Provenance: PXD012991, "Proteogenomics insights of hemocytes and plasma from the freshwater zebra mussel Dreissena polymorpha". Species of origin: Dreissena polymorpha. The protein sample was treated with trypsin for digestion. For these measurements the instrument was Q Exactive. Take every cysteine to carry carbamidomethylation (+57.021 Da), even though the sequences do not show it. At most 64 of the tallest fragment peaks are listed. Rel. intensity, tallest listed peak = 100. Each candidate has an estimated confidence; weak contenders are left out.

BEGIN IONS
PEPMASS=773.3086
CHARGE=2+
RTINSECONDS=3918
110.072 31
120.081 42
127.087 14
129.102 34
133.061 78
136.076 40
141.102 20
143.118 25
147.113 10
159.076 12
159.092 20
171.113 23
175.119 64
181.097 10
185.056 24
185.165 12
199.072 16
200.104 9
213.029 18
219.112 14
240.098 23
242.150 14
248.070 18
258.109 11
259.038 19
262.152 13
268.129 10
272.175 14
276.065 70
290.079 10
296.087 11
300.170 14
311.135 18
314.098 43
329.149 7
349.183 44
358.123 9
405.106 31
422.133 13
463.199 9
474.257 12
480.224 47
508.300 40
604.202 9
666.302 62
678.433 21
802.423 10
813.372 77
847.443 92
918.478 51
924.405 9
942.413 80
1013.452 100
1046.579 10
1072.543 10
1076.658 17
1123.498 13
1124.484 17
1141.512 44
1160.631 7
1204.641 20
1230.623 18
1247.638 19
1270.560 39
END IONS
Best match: DCEQAEFWMSSR - 0.99
Calculated monoisotopic mass: 1544.6024 Da
Matched intensity: 49%
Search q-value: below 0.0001
Residues whose order the peaks leave open: D1-C2
Fragment ions:
120.081	F immonium
159.092	W immonium
175.119	y_1
200.104	int. QA
240.098	int. EQ-H2O
248.070	a_2
258.109	int. EQ
262.152	y_2
276.065	b_2
290.079	int. CE
349.183	y_3
405.106	b_3
463.199	y_4-NH3
480.224	y_4
604.202	b_5
666.302	y_5
813.372	y_6
924.405	y_7-H2O
942.413	y_7
1013.452	y_8
1123.498	y_9-H2O
1124.484	y_9-NH3
1141.512	y_9
1270.560	y_10